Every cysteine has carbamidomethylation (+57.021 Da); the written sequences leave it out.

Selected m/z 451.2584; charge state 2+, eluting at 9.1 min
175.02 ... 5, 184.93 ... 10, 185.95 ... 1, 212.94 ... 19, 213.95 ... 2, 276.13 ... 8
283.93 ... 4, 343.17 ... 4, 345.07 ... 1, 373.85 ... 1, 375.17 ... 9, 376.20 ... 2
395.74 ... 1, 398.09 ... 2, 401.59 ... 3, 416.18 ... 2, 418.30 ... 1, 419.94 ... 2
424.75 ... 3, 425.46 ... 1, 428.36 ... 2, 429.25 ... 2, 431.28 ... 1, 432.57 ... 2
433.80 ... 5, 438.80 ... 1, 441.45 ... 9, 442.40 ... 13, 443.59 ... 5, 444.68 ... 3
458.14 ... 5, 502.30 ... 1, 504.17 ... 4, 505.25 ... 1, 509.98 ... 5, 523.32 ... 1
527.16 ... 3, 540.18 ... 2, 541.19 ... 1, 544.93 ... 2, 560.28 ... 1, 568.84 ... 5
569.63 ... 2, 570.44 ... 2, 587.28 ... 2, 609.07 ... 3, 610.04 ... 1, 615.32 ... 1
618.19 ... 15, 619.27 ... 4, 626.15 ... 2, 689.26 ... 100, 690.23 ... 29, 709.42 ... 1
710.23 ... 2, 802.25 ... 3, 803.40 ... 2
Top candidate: VLANEVTR
Assignment confidence: 99%
Modifications: none
Error: -0.7 ppm
Backbone bonds with an ion: 7 of 7
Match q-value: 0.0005
Observed mass: 900.502 Da
Stretches of unproven order: none
Explained peaks: 175.02: y1, 184.93: a2, 212.94: b2, 276.13: y2, 375.17: y3, 376.20: y3 iso1, 401.59: y7^2, 442.40: p-H2O^2, 504.17: y4, 505.25: y4 iso1, 527.16: b5, 618.19: y5, 619.27: y5 iso1, 626.15: b6, 689.26: y6, 690.23: y6 iso1, 802.25: y7, 803.40: y7 iso1

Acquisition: Microbial isolates from water of two industrial radionuclide storage pools were cultured and identified by tandem mass spectrometry proteotyping (phylopeptidomics). Each isolate proteome was analysed to determine its taxonomy, with no experimental comparison between conditions. Enzymatic digestion was performed using trypsin. Spectra were acquired on LTQ Orbitrap. MS2 resolution: low (0.5 m/z tolerance).